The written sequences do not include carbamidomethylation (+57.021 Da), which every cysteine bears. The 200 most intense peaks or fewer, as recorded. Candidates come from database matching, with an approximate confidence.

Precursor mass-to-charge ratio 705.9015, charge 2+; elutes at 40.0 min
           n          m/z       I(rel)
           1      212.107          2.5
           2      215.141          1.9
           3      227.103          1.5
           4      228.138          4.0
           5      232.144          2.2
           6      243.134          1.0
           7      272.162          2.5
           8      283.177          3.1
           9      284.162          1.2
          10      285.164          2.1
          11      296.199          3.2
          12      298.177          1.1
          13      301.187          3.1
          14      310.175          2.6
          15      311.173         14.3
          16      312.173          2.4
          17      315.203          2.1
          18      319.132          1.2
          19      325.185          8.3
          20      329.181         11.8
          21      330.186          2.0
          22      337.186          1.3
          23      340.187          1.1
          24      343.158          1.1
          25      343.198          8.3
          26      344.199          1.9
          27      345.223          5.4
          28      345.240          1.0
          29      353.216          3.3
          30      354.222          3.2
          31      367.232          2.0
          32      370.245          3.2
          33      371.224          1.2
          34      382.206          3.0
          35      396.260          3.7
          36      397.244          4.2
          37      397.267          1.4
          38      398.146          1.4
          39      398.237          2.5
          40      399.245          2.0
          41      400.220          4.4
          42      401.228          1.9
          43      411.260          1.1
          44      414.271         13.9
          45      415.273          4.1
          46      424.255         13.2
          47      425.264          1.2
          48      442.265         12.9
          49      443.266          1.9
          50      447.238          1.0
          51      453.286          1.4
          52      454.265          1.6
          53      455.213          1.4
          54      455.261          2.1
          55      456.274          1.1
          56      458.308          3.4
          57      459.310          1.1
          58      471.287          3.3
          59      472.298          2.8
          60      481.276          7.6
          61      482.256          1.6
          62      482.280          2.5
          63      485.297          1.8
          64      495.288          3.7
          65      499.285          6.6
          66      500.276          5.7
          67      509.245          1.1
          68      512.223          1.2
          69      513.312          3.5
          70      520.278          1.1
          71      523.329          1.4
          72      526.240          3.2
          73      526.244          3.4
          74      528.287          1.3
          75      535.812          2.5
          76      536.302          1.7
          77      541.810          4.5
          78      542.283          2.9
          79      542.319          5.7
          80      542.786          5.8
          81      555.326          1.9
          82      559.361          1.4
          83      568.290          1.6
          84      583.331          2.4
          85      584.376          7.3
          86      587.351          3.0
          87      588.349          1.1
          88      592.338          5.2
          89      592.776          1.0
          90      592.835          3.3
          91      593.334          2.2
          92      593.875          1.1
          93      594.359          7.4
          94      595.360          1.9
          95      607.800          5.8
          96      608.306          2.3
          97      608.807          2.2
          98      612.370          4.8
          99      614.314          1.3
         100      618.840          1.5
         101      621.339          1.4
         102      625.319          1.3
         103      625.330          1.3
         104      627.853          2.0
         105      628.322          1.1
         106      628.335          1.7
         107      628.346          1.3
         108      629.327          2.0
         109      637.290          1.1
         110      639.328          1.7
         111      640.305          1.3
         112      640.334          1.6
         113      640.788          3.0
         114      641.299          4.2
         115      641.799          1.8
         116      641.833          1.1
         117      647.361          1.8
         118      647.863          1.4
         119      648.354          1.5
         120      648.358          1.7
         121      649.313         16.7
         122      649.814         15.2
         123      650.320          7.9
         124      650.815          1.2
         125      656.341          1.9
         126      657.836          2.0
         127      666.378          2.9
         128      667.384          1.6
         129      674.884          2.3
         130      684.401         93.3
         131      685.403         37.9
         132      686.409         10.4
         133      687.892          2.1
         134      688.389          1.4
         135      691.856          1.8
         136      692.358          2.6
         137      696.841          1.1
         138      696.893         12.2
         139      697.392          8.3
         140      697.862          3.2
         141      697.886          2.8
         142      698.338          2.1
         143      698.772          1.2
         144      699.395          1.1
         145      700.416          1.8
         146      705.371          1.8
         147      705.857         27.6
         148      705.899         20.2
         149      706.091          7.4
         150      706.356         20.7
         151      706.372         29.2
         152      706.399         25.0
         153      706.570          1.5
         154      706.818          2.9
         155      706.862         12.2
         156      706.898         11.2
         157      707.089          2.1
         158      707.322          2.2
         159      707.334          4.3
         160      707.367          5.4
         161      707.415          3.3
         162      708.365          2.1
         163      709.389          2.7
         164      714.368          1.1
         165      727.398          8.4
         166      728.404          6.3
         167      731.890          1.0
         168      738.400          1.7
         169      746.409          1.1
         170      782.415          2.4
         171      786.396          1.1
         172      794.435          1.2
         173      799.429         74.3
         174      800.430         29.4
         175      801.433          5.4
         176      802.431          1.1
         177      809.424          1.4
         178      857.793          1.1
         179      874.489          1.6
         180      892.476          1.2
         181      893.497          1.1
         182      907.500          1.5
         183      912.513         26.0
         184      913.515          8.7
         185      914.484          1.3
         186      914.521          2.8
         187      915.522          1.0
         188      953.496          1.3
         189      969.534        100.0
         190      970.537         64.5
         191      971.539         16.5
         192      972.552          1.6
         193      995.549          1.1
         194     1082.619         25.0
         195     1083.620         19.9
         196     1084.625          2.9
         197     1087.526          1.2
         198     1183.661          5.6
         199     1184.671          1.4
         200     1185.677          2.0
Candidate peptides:
- VGATLGIDPELLGR: 0.99
PTMs: none | Source protein: GMP synthase [glutamine-hydrolyzing] (guaA, A0A1G5E7M4)
Annotation:
- 227.10: PE internal
- 243.13: EL internal
- 272.16: TLG internal
- 301.19: a_4+
- 311.17: b_4-H2O+
- 312.17: b_4-H2O+ isotope
- 329.18: b_4+
- 330.19: b_4+ isotope
- 340.19: PEL internal
- 343.20: GATL internal
- 344.20: GATL internal isotope
- 345.22: y_3+
- 400.22: y_7++
- 414.27: a_5+
- 415.27: a_5+ isotope
- 424.26: b_5-H2O+
- 442.27: b_5+
- 443.27: b_5+ isotope
- 455.21: IDPE internal
- 458.31: y_4+
- 459.31: y_4+ isotope
- 481.28: b_6-H2O+
- 482.28: b_6-H2O+ isotope
- 499.29: b_6+
- 541.81: y_10++
- 583.33: y_11-H2O++
- 584.38: a_7+
- 587.35: y_5+
- 588.35: y_5+ isotope
- 592.34: y_11++
- 592.84: y_11++ isotope
- 593.33: y_11++ 2nd isotope
- 594.36: b_7-H2O+
- 595.36: b_7-H2O+ isotope
- 612.37: b_7+
- 627.85: y_12++
- 647.36: y_13-H2O++
- 647.86: y_13-H2O++ isotope
- 684.40: y_6+
- 685.40: y_6+ isotope
- 686.41: y_6+ 2nd isotope
- 696.89: prec-H2O++
- 697.39: prec-H2O++ isotope
- 705.90: prec++
- 709.39: b_8-H2O+
- 727.40: b_8+
- 728.40: b_8+ isotope
- 799.43: y_7+
- 800.43: y_7+ isotope
- 801.43: y_7+ 2nd isotope
- 802.43: y_7+ 3rd isotope
- 912.51: y_8+
- 913.52: y_8+ isotope
- 914.52: y_8+ 2nd isotope
- 915.52: y_8+ 3rd isotope
- 953.50: b_10+
- 969.53: y_9+
- 970.54: y_9+ isotope
- 971.54: y_9+ 2nd isotope
- 1082.62: y_10+
- 1083.62: y_10+ isotope
- 1084.63: y_10+ 2nd isotope
- 1183.66: y_11+
- 1184.67: y_11+ isotope
- 1185.68: y_11+ 2nd isotope

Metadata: Derived from Flavobacterium sp. F52. The sample: material: whole cells; medium: minimal A medium with glucose. The proteins underwent trypsin digestion. Note that the instrument was Orbitrap Fusion.